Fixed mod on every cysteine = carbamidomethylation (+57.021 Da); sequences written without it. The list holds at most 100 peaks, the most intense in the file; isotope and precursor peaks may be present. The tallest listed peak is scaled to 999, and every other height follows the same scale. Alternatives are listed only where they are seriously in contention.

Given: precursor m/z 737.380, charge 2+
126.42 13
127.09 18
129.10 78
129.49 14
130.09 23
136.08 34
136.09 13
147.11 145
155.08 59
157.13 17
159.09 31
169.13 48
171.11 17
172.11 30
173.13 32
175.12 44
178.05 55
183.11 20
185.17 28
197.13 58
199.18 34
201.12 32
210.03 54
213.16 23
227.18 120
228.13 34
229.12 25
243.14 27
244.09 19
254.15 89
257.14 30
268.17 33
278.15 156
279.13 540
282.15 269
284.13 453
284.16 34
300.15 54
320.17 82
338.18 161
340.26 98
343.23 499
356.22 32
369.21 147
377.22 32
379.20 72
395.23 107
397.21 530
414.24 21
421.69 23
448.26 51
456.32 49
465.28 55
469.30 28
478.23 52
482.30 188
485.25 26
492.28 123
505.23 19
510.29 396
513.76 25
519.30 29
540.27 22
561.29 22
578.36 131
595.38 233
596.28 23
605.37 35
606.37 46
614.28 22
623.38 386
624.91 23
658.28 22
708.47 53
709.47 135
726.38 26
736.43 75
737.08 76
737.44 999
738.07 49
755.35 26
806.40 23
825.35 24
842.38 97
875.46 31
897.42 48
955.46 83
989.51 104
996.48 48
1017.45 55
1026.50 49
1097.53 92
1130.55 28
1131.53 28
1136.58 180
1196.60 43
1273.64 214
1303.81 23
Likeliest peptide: SLHFNENIAAVMK
Chance of being right: 0.99
Explained intensity: 20%; Source protein: Guanine nucleotide-binding protein-like 3 (Gnl3, Q8CI11); Protein positions: 407-419; Organism: Mus musculus; Precursor neutral mass: 1472.745 Da; Termini: one end was not made by the enzyme
Ion assignments:
m/z 1273.64: y11
m/z 1136.58: y10
m/z 338.18: b3
m/z 278.15: y2
m/z 147.11: y1
m/z 989.51: y9
m/z 842.38: b7
m/z 1097.53: b10
m/z 955.46: b8
m/z 320.17: b3-H2O
m/z 129.10: y1-H2O
m/z 478.23: b8^2+
m/z 448.26: y4
m/z 1026.50: b9
m/z 1196.60: b11
m/z 201.12: b2
m/z 377.22: y3
m/z 173.13: a2
m/z 519.30: y5
m/z 485.25: b4
m/z 513.76: b9^2+
m/z 825.35: b7-NH3
m/z 421.69: b7^2+
m/z 130.09: y1-NH3
m/z 540.27: b10-H2O^2+
m/z 183.11: b2-H2O

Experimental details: organism=Mus musculus. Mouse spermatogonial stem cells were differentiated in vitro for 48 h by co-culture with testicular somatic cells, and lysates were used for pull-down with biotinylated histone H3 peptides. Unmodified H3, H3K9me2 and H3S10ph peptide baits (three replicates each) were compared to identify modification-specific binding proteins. The protease used was trypsin. The spectra were recorded on Orbitrap Fusion Lumos. Multiply charged fragments may be listed at their singly charged m/z, since the data were charge-deconvoluted.